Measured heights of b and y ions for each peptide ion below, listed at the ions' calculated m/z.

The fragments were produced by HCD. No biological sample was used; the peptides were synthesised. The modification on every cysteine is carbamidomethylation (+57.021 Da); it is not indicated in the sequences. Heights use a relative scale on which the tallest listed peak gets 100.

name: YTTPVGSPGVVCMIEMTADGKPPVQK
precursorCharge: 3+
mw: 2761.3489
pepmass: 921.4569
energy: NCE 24
peakList:
- [147.113, 5, "y1"]
- [265.118, 12, "b2"]
- [275.171, 5, "y2"]
- [366.166, 5, "b3"]
- [434.748, 2, "y8 2+"]
- [463.219, 2, "b4"]
- [470.267, 4, "y9 2+"]
- [471.293, 2, "y4"]
- [520.790, 5, "y10 2+"]
- [562.287, 7, "b5"]
- [568.345, 62, "y5"]
- [586.311, 7, "y11 2+"]
- [619.309, 4, "b6"]
- [650.832, 5, "y12 2+"]
- [696.440, 2, "y6"]
- [706.341, 12, "b7"]
- [753.462, 21, "y7"]
- [852.910, 6, "y15 2+"]
- [868.489, 20, "y8"]
- [902.444, 12, "y16 2+"]
- [939.526, 16, "y9"]
- [959.483, 3, "b10"]
- [980.489, 5, "y18 2+"]
- [1029.015, 100, "y19 2+"]
- [1040.573, 15, "y10"]
- [1058.552, 3, "b11"]
- [1072.531, 16, "y20 2+"]
- [1101.042, 58, "y21 2+"]
- [1150.576, 13, "y22 2+"]
- [1171.614, 10, "y11"]
- [1199.102, 84, "y23 2+"]
- [1218.582, 2, "b12"]
- [1244.600, 3, "b24 2+"]
- [1249.626, 11, "y24 2+"]
- [1300.657, 11, "y12"]
- [1413.741, 3, "y13"]
- [1704.812, 2, "y15"]

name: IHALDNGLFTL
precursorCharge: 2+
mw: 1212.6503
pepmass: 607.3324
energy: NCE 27
peakList:
- [132.102, 29, "y1"]
- [233.150, 95, "y2"]
- [251.150, 16, "b2"]
- [322.187, 8, "b3"]
- [361.185, 5, "b7 2+"]
- [380.218, 12, "y3"]
- [417.727, 15, "b8 2+"]
- [435.271, 11, "b4"]
- [491.261, 8, "b9 2+"]
- [541.785, 26, "b10 2+"]
- [550.324, 8, "y5"]
- [664.341, 8, "b6"]
- [721.363, 38, "b7"]
- [834.447, 93, "b8"]
- [981.515, 100, "b9"]
- [1082.563, 17, "b10"]

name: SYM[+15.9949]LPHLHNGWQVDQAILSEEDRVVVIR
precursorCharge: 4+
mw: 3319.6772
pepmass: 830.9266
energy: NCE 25
peakList:
- [175.119, 6, "y1"]
- [251.103, 9, "b2"]
- [371.258, 7, "y6 2+"]
- [398.138, 35, "b3"]
- [428.772, 4, "y7 2+"]
- [511.222, 12, "b4"]
- [555.263, 9, "b9 2+"]
- [583.774, 14, "b10 2+"]
- [601.330, 9, "y10 2+"]
- [657.029, 5, "y17 3+"]
- [657.872, 16, "y11 2+"]
- [676.814, 24, "b11 2+"]
- [714.414, 24, "y12 2+"]
- [719.055, 3, "y18 3+"]
- [740.843, 55, "b12 2+"]
- [749.933, 23, "y13 2+"]
- [776.077, 3, "y20 3+"]
- [790.377, 29, "b13 2+"]
- [813.962, 24, "y14 2+"]
- [821.763, 6, "y21 3+"]
- [847.891, 11, "b14 2+"]
- [858.418, 4, "b7"]
- [871.476, 72, "y15 2+"]
- [905.144, 5, "y23 3+"]
- [911.920, 8, "b15 2+"]
- [921.010, 56, "y16 2+"]
- [937.495, 100, "y24 3+"]
- [975.189, 27, "y25 3+"]
- [985.039, 37, "y17 2+"]
- [995.477, 6, "b8"]
- [1024.201, 30, "y26 3+"]
- [1078.079, 3, "y18 2+"]
- [1078.556, 8, "y27 3+"]
- [1106.590, 8, "y19 2+"]
- [1163.611, 6, "y20 2+"]

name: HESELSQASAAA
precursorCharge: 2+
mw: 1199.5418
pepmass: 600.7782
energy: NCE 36
peakList:
- [161.092, 44, "y2"]
- [267.109, 24, "b2"]
- [342.153, 21, "b6 2+"]
- [354.141, 10, "b3"]
- [406.183, 11, "b7 2+"]
- [441.701, 15, "b8 2+"]
- [483.183, 45, "b4"]
- [596.267, 100, "b5"]
- [683.299, 38, "b6"]
- [811.358, 38, "b7"]
- [882.395, 23, "b8"]
- [969.427, 10, "b9"]

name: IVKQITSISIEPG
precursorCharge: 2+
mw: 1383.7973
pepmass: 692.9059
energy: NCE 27
peakList:
- [173.092, 100, "y2"]
- [213.160, 2, "b2"]
- [302.135, 6, "y3"]
- [341.255, 1, "b3"]
- [385.742, 1, "b7 2+"]
- [442.284, 1, "b8 2+"]
- [469.313, 3, "b4"]
- [485.800, 3, "b9 2+"]
- [502.251, 1, "y5"]
- [542.342, 1, "b10 2+"]
- [582.397, 4, "b5"]
- [606.864, 2, "b11 2+"]
- [615.335, 1, "y6"]
- [636.364, 1, "y12 2+"]
- [683.445, 3, "b6"]
- [702.367, 1, "y7"]
- [770.477, 2, "b7"]
- [803.415, 1, "y8"]
- [883.561, 7, "b8"]
- [970.593, 4, "b9"]
- [1083.677, 3, "b10"]
- [1172.652, 1, "y11"]
- [1212.720, 17, "b11"]

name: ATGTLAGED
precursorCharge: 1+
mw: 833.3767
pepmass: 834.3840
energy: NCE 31
peakList:
- [173.092, 32, "b2"]
- [230.114, 19, "b3"]
- [263.087, 21, "y2"]
- [320.109, 37, "y3"]
- [331.161, 100, "b4"]
- [391.146, 35, "y4"]
- [444.245, 54, "b5"]
- [515.282, 38, "b6"]